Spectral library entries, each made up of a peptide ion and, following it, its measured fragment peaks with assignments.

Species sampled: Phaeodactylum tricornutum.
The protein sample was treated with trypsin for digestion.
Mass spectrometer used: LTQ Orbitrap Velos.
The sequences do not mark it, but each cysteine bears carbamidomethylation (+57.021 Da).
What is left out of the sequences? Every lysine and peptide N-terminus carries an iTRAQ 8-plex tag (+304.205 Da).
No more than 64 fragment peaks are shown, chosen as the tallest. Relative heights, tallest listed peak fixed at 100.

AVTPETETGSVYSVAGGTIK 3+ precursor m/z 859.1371
136.075	23% "immonium Y"
175.118	15%
192.755	12%
201.184	23%
203.183	12%
206.287	10%
213.116	10%
215.571	12%
219.193	27%
221.195	19%
223.200	13%
228.098	25%
257.087	12%
280.188	13%
296.802	15%
305.209	20% "tag ion"
338.436	12%
341.575	12%
376.242	25% "b1"
395.890	11%
398.205	11%
420.234	68%
451.311	85% "y1"
452.254	11%
475.314	55% "b2"
507.769	30%
516.775	16%
533.323	39%
558.347	21% "b3-H2O"
564.400	22% "y2"
567.295	39%
576.359	100% "b3"
577.332	12%
586.803	35%
621.316	14%
630.317	46%
639.349	14%
679.843	13%
722.467	18% "y4"
779.486	77% "y5"
802.461	26% "b5"
809.446	47%
817.927	18%
837.126	17%
847.126	12%
850.520	92% "y6"
857.519	11%
886.164	10%
903.496	20% "b6"
917.991	12%
949.598	22% "y7"
1032.536	41% "b7"
1033.555	17%
1085.579	49%
1103.542	12%
1190.612	16% "b9"
1198.657	14%
1199.674	23% "y9"
1259.630	84% "b10-H2O"
1260.650	43%
1277.643	32% "b10"
1278.610	16%
1313.689	17%
1700.078	13%
Reliability: 99%